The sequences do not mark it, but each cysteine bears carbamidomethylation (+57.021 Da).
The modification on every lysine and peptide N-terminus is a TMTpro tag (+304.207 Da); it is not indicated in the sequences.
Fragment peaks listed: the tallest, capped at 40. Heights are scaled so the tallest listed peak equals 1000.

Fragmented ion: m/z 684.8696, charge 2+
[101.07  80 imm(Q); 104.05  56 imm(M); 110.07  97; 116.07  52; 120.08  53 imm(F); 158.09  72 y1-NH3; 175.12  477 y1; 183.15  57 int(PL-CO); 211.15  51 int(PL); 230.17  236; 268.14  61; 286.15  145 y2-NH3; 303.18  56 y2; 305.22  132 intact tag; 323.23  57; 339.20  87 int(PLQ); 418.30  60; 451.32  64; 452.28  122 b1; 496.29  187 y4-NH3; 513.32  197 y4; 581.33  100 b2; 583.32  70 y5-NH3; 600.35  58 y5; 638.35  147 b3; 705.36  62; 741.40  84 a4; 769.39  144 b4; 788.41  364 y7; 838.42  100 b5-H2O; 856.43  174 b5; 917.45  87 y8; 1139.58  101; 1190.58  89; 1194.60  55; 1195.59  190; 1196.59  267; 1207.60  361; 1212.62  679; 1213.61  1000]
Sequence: FEGMSPLQR [99%]
Backbone bonds with an ion: 7 of 8 | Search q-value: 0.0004 | Taxon: Mus musculus | Measured neutral mass: 1367.725 Da | Residues whose order the peaks leave open: P6-L7

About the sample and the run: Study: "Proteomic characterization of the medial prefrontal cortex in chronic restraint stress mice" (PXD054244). The sample is from Mus musculus. Conditions of this sample: material: medial prefrontal cortex. The proteins were cleaved with trypsin. The spectra were recorded on Orbitrap Fusion Lumos.